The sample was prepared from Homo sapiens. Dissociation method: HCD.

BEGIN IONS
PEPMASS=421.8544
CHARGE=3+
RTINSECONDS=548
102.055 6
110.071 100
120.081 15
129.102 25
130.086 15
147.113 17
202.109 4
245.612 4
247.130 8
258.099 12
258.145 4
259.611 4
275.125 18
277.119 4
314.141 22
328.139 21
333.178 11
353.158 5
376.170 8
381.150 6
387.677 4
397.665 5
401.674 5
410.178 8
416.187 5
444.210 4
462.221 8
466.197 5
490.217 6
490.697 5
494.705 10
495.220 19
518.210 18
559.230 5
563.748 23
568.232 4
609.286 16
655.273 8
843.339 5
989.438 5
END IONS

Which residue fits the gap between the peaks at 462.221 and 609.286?
gap=147.065; residue=phenylalanine (F); residue mass=147.068

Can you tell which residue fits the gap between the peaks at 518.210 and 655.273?
A residue mass of 137.059, that of histidine (H), matches the observed gap of 137.063.

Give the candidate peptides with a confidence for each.
HHGGEHFEGEK
Estimated confidence: 0.99
Not ruled out: none found

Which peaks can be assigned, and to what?
110.071 immonium H, 129.102 y1-H2O, 563.748 y10++, 314.141 b3-H2O, 328.139 b6++, 495.220 y9++, 275.125 b2, 518.210 b5, 147.113 y1, 609.286 y5, 130.086 y1-NH3, 120.081 immonium F, 333.178 y3, 494.705 b9++, 655.273 b6, 462.221 y4, 376.170 y10+++, 247.130 a2, 381.150 internal HGGE, 102.055 immonium E, 490.217 a5, 466.197 b8++, 989.438 y9, 401.674 b7++, 416.187 precursor-NH3+++, 559.230 b10++, 258.145 y2-H2O, 277.119 internal FE, 444.210 y4-H2O, 259.611 b5++